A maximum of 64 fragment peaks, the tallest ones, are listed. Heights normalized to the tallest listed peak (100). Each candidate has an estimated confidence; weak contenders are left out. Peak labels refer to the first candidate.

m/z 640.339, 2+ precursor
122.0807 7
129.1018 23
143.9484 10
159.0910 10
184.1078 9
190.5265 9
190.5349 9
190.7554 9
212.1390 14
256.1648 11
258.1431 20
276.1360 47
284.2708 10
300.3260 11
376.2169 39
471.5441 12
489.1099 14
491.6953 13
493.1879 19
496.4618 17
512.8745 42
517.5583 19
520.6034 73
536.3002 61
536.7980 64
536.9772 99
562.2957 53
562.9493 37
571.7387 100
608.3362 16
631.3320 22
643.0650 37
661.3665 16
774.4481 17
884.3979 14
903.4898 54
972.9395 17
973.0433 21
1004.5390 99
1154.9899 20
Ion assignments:
- y3 +TQK, 376.2169
- y4 +W, 562.2957
- y5 +V, 661.3665
- y6 +L, 774.4481
- y7 +E, 903.4898
- y8 +T, 1004.5390
- b2 +M(ox)K, 276.1360
- y1-H2O, 129.1018
- y2-NH3, 258.1431
- b2-CH4SO, 212.1390
- p-CH4SO^2, 608.3362
- p-H2O^2, 631.3320
- imm(W), 159.0910
Likeliest peptide: M(ox)KTELVWTQK
Estimated probability: 0.99
Runners-up: nothing close
Modified residues: oxidation on M1; Elemental formula: C57H94N14O17S; Monoisotopic mass: 1278.6642 Da; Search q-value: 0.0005; Species: Spironucleus salmonicida; Residues the ladder does not order: M1-K2, T8-K10

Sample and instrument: The sample is from Spironucleus salmonicida. Recorded for this sample: extract: native anti-HA co-immunoprecipitation eluate. The proteins underwent trypsin digestion. Analysis was carried out on Orbitrap Fusion Lumos.